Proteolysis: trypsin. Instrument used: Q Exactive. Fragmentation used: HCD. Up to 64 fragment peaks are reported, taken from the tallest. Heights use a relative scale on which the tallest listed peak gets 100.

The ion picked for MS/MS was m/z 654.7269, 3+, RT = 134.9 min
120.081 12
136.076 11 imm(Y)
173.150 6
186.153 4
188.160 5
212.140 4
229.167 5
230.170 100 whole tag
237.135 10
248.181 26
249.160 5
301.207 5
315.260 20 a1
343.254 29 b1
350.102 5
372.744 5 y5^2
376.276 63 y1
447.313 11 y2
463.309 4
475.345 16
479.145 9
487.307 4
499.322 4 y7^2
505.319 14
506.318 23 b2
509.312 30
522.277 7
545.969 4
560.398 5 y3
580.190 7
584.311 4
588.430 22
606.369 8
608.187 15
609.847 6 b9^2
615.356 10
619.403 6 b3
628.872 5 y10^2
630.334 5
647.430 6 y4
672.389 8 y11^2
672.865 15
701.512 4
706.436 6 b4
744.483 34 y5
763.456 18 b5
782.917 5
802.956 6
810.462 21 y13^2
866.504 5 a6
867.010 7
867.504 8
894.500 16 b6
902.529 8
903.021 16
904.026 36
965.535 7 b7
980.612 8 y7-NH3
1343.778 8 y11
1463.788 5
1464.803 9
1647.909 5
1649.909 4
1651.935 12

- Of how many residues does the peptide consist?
  Number of residues: 14.

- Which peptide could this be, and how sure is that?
  [TMT6plex]-IYISGMAPRPSLAK[TMT6plex], probability 0.99

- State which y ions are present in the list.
  y1, y2, y3, y4, y5, y7, y10, y11 and y13.

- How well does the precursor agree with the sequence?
  Referenced to the computed m/z of 654.7252, the error is +2.6 ppm.

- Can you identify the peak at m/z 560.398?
  The peak at m/z 560.398 belongs to y3, i.e. the last 3 residues (LAK), charge 1+.